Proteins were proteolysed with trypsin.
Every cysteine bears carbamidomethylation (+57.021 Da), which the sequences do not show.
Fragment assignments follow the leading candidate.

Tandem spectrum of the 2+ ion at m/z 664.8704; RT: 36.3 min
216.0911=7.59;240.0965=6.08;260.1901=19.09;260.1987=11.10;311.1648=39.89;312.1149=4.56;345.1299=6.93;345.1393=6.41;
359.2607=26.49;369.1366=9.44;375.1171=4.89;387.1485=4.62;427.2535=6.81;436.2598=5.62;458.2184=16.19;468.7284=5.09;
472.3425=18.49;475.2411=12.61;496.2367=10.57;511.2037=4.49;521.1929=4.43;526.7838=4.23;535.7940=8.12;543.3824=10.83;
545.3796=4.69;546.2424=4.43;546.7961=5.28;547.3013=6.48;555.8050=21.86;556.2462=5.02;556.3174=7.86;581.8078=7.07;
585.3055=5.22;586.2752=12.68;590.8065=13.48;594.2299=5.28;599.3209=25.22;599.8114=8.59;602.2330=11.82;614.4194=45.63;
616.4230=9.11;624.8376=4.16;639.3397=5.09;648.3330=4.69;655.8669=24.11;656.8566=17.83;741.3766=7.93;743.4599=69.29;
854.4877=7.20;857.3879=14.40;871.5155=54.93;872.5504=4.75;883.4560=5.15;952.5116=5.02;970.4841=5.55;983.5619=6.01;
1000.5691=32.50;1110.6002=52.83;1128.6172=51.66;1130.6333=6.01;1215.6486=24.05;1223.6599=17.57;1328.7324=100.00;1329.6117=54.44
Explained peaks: y2+ +LK 260.20, y3+ +V 359.26, y4+ +L 472.34, y5+ +A 543.38, y6+ +A 614.42, y7+ +E 743.46, y8+ +Q 871.52, y8++ 436.26, y9+ +E 1000.57, y10+ +Q 1128.62, y11+ +S 1215.65, b4+ 458.22, b5+ +Q 586.28, b8+ +EAA 857.39, b9+ +L 970.48, y8-NH3+ 854.49, y8-H2O++ 427.25, y10-H2O+ 1110.60, y10-H2O++ 555.81, y11-H2O++ 599.32, y11-NH3++ 599.81, b3-H2O+ 311.16, p-H2O++ 655.87, p+ 1328.73, SQE internal 345.14, EQE-H2O internal 369.14, EQE internal 387.15
Match: LSQEQEAALVLK
Estimated probability: 99%
Mass error: -6.4 ppm; Intensity explained: 69%; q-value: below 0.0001; Precursor neutral mass: 1327.726 Da; Residues the ladder does not order: L11-K12